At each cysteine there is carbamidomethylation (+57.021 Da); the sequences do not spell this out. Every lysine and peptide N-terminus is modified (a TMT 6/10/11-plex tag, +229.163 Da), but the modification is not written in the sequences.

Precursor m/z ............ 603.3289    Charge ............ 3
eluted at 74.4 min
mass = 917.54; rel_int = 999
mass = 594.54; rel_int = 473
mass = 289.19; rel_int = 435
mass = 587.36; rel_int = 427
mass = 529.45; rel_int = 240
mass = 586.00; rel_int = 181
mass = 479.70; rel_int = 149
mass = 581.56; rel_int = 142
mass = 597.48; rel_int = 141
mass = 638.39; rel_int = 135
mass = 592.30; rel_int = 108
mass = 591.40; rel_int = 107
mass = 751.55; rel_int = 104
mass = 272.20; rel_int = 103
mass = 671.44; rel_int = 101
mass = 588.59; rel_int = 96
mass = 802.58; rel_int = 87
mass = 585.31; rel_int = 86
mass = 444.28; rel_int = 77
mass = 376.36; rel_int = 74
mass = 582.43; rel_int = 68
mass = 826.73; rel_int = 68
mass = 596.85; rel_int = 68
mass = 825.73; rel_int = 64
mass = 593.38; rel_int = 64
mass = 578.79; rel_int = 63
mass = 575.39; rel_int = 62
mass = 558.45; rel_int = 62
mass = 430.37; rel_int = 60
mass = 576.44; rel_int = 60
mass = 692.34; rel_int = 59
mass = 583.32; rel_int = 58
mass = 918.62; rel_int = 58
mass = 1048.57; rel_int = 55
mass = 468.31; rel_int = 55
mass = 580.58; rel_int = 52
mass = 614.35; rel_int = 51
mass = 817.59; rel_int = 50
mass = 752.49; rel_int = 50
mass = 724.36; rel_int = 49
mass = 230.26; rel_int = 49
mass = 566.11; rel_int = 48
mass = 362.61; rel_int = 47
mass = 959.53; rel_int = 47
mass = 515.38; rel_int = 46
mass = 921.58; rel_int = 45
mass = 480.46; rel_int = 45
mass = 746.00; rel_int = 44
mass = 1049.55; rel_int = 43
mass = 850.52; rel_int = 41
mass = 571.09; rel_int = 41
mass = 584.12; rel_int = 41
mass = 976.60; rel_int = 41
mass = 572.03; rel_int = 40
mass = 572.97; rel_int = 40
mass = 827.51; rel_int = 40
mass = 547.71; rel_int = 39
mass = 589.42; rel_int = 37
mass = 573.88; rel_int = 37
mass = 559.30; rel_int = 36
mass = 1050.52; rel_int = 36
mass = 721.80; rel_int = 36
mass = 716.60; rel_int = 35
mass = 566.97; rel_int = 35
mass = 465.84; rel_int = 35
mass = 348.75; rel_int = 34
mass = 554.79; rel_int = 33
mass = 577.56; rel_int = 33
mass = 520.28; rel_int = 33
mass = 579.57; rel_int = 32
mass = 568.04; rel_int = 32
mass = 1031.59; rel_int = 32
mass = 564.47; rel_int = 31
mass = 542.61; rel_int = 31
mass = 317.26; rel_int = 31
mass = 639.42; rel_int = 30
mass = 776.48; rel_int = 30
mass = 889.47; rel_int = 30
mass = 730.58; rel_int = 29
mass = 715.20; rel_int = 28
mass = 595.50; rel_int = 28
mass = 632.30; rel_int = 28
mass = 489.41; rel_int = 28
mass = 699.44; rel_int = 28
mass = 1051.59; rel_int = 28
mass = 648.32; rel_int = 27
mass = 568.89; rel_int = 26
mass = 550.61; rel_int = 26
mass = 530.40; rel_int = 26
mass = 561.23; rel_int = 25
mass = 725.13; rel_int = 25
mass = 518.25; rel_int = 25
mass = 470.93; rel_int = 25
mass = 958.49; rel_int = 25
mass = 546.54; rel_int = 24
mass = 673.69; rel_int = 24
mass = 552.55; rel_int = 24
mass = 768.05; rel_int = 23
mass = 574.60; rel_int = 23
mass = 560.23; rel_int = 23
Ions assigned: 468.31 is y4, 581.56 is y5, 638.39 is y6, 751.55 is y7, 850.52 is y8, 921.58 is y9, 587.36 is b3, 958.49 is b6, 479.70 is b6²⁺, 529.45 is b7²⁺, 586.00 is b8²⁺, 597.48 is parent-H2O³⁺, 582.43 is y5 isotope, 639.42 is y6 isotope, 752.49 is y7 isotope
Sequences that fit:
  NQDHYAVLGLGHVR: confident, 99%
Modifications: only the fixed ones
Chemical formula: C77[13C]4H127N24[15N]O22
Cleavages seen: 7 of 13
From protein: DnaJ homolog subfamily C member 2 (DNAJC2, Q99543)
Protein positions: 86-99
Observed mass: 1806.965 Da
Residues the ladder does not order: N1-D3, H4-Y5, G11-R14

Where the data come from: Biological source: Homo sapiens. Protein cleavage by trypsin. Data were collected with CID fragmentation on Orbitrap Fusion Lumos. Expect fragment mass errors of up to 0.5 m/z.